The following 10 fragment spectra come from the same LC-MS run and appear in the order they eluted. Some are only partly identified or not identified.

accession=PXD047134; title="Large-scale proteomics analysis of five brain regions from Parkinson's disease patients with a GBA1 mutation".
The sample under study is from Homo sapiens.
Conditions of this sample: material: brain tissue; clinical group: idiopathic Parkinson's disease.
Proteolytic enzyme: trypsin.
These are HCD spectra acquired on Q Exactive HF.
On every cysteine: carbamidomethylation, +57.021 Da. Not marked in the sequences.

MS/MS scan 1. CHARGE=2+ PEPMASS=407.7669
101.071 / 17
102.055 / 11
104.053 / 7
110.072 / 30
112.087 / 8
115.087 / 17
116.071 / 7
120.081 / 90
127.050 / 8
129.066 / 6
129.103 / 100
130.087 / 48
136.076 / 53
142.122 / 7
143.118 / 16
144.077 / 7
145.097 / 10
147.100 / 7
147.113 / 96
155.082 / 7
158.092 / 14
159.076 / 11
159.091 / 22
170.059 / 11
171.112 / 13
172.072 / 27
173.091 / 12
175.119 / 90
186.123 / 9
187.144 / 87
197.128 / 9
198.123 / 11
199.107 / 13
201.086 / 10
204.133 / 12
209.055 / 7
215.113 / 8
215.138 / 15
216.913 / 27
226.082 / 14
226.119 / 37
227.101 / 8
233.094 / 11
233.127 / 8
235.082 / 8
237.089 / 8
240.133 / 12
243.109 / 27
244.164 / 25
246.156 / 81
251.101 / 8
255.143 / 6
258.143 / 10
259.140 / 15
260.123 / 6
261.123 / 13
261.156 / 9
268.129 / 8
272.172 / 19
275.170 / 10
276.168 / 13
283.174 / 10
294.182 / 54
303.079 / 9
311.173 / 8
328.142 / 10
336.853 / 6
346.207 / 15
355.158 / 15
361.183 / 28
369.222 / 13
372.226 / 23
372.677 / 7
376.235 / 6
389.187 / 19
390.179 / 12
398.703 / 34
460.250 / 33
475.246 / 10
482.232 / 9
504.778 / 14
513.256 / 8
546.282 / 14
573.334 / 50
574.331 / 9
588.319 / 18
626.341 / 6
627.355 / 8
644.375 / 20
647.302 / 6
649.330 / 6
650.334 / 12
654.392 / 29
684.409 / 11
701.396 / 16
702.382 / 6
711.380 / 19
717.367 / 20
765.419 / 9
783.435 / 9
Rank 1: unassigned
Observed mass: 813.519 Da
Some peaks fit a peptide that may have been co-isolated: NGALVDAR, 2+, precursor 408.22. Ions: 172.072: b2, 175.119: y1, 243.109: b3, 246.156: y2, 361.183: y3, 460.250: y4, 573.334: y5, 644.375: y6, 701.396: y7

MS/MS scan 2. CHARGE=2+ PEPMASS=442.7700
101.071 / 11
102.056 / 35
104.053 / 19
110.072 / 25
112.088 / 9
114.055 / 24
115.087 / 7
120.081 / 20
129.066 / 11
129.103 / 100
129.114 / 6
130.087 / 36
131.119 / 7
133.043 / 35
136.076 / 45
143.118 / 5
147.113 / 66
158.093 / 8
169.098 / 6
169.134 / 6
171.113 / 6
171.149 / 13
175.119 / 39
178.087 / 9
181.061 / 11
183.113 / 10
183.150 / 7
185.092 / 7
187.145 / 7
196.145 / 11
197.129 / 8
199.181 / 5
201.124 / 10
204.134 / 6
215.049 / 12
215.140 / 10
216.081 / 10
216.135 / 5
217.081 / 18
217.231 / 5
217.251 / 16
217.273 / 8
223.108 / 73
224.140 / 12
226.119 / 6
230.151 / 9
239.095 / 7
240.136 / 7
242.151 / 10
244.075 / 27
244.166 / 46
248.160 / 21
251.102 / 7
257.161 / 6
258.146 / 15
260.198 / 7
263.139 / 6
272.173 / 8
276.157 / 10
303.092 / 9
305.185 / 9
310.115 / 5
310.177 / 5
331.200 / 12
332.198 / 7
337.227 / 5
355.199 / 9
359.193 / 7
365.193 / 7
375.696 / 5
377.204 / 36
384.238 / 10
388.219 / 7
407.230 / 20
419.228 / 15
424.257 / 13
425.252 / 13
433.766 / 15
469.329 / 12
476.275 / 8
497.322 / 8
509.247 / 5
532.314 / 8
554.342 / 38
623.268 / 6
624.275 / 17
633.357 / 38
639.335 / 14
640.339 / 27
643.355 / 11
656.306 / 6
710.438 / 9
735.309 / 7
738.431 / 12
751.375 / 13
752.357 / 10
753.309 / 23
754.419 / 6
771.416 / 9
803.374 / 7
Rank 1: RLNIGPSK
Estimated confidence: 30%
Lower-ranked matches: none
Observed mass: 883.525 Da
Peaks accounted for: 112.088: imm R-NH3, 129.103: y1-H2O, 129.114: a1, 130.087: y1-NH3, 147.113: y1, 216.135: y2-H2O, 242.151: y5-H2O^2, 331.200: y3, 384.238: b3, 388.219: y4, 433.766: prec-H2O^2, 469.329: a4, 497.322: b4, 554.342: b5, 710.438: a7, 738.431: b7

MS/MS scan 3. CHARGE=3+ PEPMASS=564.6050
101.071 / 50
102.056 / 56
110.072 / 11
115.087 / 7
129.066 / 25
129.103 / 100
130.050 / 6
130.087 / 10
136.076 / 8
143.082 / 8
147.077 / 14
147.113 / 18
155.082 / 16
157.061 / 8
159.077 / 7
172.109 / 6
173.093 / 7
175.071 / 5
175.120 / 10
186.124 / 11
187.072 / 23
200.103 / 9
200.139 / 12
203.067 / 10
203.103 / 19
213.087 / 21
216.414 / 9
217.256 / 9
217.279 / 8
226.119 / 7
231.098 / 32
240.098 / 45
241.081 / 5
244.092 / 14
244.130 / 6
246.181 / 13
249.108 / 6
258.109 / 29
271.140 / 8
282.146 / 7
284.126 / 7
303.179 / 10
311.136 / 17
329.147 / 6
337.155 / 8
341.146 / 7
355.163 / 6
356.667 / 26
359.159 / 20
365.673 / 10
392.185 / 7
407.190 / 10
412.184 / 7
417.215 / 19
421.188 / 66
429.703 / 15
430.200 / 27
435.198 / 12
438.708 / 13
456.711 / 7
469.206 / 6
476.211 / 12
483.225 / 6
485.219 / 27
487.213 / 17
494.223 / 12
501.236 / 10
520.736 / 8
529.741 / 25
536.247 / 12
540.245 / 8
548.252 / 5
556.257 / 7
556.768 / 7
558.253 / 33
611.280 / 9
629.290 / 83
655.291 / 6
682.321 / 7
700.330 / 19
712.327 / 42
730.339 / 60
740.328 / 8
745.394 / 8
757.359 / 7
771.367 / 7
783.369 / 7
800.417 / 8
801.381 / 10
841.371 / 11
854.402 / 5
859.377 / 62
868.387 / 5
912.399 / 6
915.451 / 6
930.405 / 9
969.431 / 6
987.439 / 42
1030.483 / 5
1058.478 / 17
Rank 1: unidentified
Observed mass: 1690.793 Da

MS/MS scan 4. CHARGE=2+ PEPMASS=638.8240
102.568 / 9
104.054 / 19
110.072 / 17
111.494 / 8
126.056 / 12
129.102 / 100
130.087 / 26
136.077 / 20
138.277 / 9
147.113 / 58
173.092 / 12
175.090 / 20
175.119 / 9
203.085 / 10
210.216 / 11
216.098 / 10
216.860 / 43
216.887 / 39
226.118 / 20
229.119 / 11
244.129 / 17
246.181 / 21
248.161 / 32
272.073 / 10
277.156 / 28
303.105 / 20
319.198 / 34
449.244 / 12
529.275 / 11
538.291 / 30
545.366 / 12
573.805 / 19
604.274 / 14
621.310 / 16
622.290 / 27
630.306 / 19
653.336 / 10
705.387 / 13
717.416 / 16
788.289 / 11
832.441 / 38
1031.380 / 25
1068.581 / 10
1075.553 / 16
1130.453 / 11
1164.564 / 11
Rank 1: no reliable match
Observed mass: 1275.633 Da

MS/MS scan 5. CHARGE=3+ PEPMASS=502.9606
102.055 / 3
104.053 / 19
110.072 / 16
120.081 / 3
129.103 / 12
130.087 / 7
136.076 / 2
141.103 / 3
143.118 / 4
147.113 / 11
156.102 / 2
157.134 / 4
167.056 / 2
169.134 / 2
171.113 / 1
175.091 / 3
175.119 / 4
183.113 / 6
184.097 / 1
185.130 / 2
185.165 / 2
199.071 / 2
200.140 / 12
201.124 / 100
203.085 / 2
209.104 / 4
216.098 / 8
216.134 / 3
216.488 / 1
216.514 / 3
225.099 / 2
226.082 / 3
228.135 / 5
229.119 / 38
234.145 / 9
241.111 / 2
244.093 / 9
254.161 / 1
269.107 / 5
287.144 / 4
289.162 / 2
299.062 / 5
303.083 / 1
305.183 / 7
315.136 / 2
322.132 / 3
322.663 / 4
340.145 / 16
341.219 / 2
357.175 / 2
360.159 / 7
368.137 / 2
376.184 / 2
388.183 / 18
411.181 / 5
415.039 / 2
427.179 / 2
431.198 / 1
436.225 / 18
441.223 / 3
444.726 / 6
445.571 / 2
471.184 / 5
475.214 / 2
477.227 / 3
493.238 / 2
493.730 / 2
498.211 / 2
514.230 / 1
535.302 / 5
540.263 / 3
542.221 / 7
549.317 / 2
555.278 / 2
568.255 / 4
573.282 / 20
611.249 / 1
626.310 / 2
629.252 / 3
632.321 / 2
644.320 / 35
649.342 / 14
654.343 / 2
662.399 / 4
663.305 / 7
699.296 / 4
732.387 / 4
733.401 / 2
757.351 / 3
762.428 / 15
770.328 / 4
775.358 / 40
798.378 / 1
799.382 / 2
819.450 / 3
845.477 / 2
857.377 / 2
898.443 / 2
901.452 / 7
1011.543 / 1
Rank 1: unidentified
Observed mass: 1505.860 Da

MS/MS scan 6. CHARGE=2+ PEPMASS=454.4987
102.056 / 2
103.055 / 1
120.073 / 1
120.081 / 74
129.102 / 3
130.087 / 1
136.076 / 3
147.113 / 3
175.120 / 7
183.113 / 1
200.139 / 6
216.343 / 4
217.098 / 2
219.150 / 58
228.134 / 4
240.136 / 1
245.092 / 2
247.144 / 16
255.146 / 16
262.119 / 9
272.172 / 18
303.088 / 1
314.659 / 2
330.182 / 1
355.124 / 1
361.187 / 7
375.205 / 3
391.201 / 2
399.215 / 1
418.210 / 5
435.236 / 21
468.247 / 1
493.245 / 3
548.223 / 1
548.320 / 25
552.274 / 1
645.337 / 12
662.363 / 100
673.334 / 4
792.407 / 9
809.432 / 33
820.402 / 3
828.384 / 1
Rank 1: no reliable match
Observed mass: 906.983 Da
Some peaks fit a peptide that may have been co-isolated: VFNLYPR, 2+, precursor 454.75. Ions: 175.120: y1, 247.144: b2, 272.172: y2, 361.187: b3, 435.236: y3, 548.320: y4, 662.363: y5, 809.432: y6

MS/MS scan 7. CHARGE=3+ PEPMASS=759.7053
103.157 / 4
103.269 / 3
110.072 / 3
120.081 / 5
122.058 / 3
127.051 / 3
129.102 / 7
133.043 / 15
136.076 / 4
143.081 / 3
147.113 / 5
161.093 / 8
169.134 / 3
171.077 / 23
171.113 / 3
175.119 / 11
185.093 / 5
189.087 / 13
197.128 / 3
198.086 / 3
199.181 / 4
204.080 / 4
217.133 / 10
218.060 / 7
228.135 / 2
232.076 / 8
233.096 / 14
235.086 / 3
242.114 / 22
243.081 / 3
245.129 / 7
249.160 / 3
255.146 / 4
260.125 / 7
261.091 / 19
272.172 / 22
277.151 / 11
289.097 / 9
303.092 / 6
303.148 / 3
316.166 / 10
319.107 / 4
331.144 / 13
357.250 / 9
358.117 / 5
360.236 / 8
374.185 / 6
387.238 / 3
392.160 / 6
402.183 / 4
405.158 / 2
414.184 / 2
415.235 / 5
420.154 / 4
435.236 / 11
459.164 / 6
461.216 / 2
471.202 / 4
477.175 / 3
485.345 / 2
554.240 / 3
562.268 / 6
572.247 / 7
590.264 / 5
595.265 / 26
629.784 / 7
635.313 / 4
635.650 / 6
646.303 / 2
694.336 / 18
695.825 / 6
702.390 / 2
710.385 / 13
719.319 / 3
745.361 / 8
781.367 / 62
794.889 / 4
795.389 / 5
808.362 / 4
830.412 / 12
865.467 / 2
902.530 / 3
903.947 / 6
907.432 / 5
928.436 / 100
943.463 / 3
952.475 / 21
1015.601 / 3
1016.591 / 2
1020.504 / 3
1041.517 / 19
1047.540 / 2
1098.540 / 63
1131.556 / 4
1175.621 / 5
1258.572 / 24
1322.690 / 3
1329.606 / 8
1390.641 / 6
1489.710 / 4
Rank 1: no peptide assigned
Observed mass: 2276.094 Da

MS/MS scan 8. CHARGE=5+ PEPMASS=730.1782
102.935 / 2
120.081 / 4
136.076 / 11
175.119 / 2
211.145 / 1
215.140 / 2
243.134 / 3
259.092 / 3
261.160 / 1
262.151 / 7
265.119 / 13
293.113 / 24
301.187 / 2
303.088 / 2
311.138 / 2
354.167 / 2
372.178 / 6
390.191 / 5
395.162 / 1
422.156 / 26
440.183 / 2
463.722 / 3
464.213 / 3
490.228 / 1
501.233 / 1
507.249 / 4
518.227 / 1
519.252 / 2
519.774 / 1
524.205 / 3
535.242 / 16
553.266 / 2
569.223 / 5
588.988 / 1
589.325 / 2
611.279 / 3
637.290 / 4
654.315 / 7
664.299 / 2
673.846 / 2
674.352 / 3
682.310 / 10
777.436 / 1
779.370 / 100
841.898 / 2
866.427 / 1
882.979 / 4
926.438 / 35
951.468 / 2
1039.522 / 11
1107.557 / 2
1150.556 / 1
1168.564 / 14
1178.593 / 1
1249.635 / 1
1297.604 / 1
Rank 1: unassigned
Observed mass: 3645.855 Da
Some peaks fit a peptide that may have been co-isolated: YEELFPAFSDSR, 2+, precursor 730.84. Ions: 175.119: y1, 262.151: y2, 293.113: b2, 422.156: b3, 464.213: y4, 535.242: b4, 611.279: y5, 682.310: b5, 779.370: y7, 926.438: y8, 1039.522: y9, 1168.564: y10, 1297.604: y11

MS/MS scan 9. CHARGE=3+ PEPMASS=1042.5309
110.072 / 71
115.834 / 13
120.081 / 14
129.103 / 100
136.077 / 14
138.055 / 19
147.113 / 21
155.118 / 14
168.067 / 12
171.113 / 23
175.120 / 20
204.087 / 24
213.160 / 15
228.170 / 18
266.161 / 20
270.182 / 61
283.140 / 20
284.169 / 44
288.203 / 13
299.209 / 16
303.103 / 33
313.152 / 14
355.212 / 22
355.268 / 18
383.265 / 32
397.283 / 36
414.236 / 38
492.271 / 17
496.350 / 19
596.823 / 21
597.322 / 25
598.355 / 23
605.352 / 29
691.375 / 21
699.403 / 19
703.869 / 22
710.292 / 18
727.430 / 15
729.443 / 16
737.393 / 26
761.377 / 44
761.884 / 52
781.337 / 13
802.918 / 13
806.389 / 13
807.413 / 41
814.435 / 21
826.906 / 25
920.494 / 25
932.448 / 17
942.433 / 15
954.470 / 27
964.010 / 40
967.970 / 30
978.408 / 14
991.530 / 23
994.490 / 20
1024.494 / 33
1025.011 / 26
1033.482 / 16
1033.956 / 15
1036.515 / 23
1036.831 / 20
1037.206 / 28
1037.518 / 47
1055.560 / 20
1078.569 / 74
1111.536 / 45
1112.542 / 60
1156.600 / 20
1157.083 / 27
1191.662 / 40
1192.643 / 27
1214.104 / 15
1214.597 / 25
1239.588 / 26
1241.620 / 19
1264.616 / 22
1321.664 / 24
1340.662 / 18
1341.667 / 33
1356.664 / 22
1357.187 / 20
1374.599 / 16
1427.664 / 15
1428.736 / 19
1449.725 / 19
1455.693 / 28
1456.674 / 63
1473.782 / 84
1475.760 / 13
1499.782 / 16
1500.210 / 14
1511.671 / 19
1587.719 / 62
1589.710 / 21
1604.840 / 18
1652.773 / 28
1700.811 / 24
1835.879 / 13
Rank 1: unidentified
Observed mass: 3124.571 Da

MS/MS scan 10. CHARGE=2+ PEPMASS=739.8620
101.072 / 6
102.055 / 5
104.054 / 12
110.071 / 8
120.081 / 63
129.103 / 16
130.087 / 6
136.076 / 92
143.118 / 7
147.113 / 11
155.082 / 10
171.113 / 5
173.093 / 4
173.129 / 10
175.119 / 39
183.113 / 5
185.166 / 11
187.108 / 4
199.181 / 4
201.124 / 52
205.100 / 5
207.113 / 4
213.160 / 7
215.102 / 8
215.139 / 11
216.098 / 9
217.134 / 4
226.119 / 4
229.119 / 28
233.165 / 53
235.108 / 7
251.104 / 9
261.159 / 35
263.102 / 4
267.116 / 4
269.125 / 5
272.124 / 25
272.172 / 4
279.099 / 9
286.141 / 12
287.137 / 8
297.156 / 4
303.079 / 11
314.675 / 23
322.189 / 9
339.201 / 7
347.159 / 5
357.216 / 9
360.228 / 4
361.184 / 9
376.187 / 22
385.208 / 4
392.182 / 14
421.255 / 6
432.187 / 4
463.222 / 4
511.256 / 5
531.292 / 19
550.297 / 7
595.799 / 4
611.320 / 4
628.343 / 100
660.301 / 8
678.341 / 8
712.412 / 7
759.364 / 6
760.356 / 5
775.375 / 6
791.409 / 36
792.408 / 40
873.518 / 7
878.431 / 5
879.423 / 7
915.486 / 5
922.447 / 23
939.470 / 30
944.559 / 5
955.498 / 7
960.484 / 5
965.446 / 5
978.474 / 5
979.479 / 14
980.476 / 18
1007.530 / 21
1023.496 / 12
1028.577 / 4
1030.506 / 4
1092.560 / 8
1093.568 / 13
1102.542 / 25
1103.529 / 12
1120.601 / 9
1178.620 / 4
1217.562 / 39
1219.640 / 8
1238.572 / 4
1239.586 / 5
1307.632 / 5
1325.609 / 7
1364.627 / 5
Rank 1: unidentified
Observed mass: 1477.709 Da
Some peaks fit a peptide that may have been co-isolated: DLYANTVLSGGTTMYPGIADR, 3+, precursor 739.03. Ions: 175.119: y1, 229.119: b2, 361.184: y3, 392.182: b3, 463.222: b4, 531.292: y5, 628.343: y6, 791.409: y7, 922.447: y8, 1023.496: y9, 1325.609: y13